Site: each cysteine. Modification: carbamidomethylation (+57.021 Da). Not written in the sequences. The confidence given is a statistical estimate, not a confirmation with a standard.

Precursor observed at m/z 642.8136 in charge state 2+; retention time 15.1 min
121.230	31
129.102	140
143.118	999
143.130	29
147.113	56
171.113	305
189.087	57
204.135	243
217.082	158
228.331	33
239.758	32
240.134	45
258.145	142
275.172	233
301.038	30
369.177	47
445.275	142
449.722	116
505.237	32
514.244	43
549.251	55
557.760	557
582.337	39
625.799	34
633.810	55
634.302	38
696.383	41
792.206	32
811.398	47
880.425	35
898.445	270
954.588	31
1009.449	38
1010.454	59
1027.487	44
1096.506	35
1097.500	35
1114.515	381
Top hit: GISESDNHGLAGK, probability 0.99
Modified residues: none
Formula: C52H85N17O21
Error: +1.6 ppm
Explained intensity: 94%
Bond coverage: 10 of 12
Species: Psylliodes chrysocephalus
Measured neutral mass: 1283.613 Da
Order taken from the database: G1-I2, G9-L10
Ion assignments:
ion	m/z
y1	147.113
y2	204.135
y3	275.172
y5	445.275
y6	582.337
y7	696.383
y8	811.398
y9	898.445
y9 2+	449.722
y10	1027.487
y10 2+	514.244
y11	1114.515
y11 2+	557.760
b2	171.113
b3	258.145
b10	1010.454
y1-H2O	129.102
y9-H2O	880.425
y10-H2O 2+	505.237
y11-H2O	1096.506
y11-NH3	1097.500
y11-NH3 2+	549.251
b3-H2O	240.134
b4-H2O	369.177
a2	143.118
parent-H2O 2+	633.810
parent-NH3 2+	634.302
internal SE-CO	189.087
internal SE	217.082

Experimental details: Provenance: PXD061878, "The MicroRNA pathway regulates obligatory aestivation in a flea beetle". Species sampled: Psylliodes chrysocephalus. Recorded for this sample: material: whole body, adult females (pool of 4). Protein cleavage by trypsin. Setup: Q Exactive, HCD.